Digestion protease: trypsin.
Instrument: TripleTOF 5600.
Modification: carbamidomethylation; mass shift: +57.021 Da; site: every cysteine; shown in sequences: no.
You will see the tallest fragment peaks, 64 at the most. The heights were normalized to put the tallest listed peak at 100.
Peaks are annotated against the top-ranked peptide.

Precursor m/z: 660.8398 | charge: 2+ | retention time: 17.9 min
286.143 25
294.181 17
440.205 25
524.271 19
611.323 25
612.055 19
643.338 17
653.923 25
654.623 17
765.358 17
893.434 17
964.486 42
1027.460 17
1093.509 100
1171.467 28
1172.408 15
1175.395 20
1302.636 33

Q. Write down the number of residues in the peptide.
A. 12 amino acid residues.

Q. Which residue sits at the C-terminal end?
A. Lysine (K)

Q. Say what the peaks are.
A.
294.181: y2
611.323: y11²⁺
765.358: y7
893.434: y8
964.486: y9
1093.509: y10

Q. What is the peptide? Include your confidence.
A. {"VKEAQAAAEEFK": "high, 99%"}

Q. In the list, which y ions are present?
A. y2, y7, y8, y9, y10 and y11.

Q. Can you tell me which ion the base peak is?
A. m/z 1093.509 is identified as y10, representing the last 10 residues (EAQAAAEEFK), charge 1+.

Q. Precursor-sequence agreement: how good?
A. Theory gives m/z 660.8433; the error is then -5.4 ppm.